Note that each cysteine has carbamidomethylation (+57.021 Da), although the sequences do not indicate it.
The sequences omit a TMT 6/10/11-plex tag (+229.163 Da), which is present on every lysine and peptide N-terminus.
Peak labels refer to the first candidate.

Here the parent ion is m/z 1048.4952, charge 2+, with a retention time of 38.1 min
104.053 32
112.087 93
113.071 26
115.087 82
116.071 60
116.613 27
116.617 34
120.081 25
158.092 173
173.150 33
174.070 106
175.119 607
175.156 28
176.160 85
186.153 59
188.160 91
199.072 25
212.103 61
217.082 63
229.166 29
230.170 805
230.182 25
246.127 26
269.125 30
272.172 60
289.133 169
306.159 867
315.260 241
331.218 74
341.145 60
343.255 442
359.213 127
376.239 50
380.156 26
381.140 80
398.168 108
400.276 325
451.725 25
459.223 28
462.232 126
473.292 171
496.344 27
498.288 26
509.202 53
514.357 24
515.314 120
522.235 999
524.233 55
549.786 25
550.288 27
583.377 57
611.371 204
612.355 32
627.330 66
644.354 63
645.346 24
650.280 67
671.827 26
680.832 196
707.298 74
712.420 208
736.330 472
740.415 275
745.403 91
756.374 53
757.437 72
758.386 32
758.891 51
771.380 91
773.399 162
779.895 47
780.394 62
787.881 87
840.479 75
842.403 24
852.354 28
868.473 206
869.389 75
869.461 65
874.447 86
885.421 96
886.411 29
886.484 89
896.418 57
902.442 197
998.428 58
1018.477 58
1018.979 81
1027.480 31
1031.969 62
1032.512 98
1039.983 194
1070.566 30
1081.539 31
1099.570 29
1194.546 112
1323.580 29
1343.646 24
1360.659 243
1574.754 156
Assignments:
y1 +R 175.119
y2 +M 306.159
y4 +SE 522.235
y6 +VD 736.330
y8 +FD 998.428
y10 +PV 1194.546
y11 +E 1323.580
y14(2+) +REE 869.389
b1 +E 359.213
b2 +R 515.314
b3 +E 644.354
b4 +E 773.399
b5 +E 902.442
b7(2+) +PV 549.786
b9 +FD 1360.659
b9(2+) 680.832
b11 +VD 1574.754
b11(2+) 787.881
y1-17 158.092
y2-17 289.133
b2-17 498.288
b3-17 627.330
b4-17 756.374
b5-17 885.421
b7-17 1081.539
b9-18(2+) 671.827
a1 331.218
a4 745.403
a5 874.447
precursor-17(2+) 1039.983
int(SE-18) 199.072
int(SE) 217.082
int(PVFD) 459.223
immonium M 104.053
immonium R-17 112.087
immonium F 120.081
cleaved tag 230.170
b7(2+) isotope 550.288
Possible identities:
  EREEEPVFDVDSEMR	0.99
Molecular formula: C85[13C]4H139N22[15N]O33S
Error: +1.3 ppm
Share of listed intensity explained: 58%
Backbone bonds with an ion: 10 of 14
Organism: Mus musculus

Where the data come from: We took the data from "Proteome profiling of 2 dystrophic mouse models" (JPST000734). Taxon: Mus musculus. Sample details: strain: C57BL/6 background; material: tibialis anterior muscle; health: mixed: healthy and Duchenne muscular dystrophy models; time: 80 weeks of age; multiplexed genotypes: wild type, mdx, mdx52 (3 mice each); fraction: IEF fraction 15. The enzyme used for digestion was trypsin. Note that the data were acquired on Q Exactive with HCD fragmentation.